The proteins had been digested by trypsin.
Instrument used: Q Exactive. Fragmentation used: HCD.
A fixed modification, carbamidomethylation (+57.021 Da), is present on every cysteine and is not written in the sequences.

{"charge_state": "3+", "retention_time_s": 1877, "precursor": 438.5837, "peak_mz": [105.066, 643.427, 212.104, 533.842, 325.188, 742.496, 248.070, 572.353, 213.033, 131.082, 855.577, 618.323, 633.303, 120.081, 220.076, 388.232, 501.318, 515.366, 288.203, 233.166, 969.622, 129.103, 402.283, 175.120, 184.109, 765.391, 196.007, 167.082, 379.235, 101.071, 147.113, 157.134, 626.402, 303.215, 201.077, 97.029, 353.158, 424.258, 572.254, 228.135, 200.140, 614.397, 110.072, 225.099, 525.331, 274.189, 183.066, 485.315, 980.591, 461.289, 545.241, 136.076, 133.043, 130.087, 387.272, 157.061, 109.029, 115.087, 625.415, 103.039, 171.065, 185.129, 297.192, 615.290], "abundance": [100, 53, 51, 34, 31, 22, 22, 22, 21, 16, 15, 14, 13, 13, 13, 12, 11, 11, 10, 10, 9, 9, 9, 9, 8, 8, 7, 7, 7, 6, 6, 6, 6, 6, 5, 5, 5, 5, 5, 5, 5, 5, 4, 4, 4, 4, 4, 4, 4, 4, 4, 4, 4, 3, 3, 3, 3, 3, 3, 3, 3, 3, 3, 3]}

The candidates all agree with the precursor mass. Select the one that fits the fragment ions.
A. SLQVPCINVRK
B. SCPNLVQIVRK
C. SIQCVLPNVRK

Answer: B
Matching b and y ions: 3 for A, 12 for B and 3 for C.

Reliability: 0.99
Matched peaks: immonium Q (101.071), y1-H2O (129.103), y1-NH3 (130.087), immonium C(cam) (133.043), y1 (147.113), a2 (220.076), b2 (248.070), y2 (303.215), int(PNL) (325.188), y3 (402.283), int(PNLV) (424.258), y8++ (485.315), y4 (515.366), y9-NH3++ (525.331), y9++ (533.842), b5 (572.254), y5-NH3 (626.402), y5 (643.427), y6 (742.496), y7 (855.577), y8 (969.622)